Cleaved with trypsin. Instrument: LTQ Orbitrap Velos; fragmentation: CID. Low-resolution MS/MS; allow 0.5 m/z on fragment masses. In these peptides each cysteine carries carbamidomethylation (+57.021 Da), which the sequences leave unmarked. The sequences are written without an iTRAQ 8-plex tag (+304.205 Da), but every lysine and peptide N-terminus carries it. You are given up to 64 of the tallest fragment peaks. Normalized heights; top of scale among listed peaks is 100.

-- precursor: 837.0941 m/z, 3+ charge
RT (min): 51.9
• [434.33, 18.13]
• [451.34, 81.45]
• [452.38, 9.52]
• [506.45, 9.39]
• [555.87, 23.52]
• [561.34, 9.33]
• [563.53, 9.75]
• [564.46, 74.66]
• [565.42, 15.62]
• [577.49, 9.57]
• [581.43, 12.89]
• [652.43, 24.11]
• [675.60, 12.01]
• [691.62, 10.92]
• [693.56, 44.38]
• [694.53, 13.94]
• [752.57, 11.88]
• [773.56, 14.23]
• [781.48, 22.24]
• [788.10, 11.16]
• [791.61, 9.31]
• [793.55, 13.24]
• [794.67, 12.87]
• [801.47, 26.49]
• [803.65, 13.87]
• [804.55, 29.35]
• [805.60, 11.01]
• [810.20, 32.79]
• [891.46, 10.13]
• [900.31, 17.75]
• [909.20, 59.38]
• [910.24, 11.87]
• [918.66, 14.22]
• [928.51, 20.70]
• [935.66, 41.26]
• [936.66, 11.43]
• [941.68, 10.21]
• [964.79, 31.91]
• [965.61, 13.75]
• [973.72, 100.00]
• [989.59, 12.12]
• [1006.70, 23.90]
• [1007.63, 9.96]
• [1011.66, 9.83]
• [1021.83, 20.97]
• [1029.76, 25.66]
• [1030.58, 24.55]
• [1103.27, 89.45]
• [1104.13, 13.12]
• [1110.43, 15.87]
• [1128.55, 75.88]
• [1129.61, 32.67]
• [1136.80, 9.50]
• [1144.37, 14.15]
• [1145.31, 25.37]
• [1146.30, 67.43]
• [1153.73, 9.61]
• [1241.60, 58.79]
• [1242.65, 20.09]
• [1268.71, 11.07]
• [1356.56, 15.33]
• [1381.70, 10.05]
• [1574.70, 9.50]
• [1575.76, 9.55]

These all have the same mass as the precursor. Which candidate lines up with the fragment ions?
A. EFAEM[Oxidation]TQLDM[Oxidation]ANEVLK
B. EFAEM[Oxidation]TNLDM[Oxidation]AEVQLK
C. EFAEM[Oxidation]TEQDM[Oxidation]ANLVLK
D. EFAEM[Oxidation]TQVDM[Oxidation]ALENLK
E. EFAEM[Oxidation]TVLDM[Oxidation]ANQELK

Choice E, EFAEM[Oxidation]TVLDM[Oxidation]ANQELK. The counts of b and y ions that match are 10 for A, 10 for B, 10 for C, 10 for D and 22 for E.

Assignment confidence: 99%
What each peak is: [(973.72, "b14++"), (451.34, "y1"), (1128.55, "b7"), (564.46, "y2"), (909.20, "b13++"), (1241.60, "b8"), (693.56, "y3"), (935.66, "y5"), (1129.61, "b7 13C"), (964.79, "b14-H2O++ or y14++"), (804.55, "y4-NH3"), (652.43, "b3"), (1006.70, "y6"), (781.48, "b4"), (928.51, "b5"), (1242.65, "b8 13C"), (434.33, "b1"), (565.42, "y2 13C"), (694.53, "y3 13C"), (581.43, "b2"), (989.59, "y6-NH3"), (752.57, "b10++"), (936.66, "y5 13C"), (788.10, "b11++"), (1268.71, "y8"), (805.60, "y4-NH3 13C"), (691.62, "y9++"), (1381.70, "y9"), (1007.63, "y6 13C"), (1153.73, "y7"), (577.49, "y7++"), (1575.76, "b11 13C"), (452.38, "y1 13C"), (1574.70, "b11"), (791.61, "y11++")]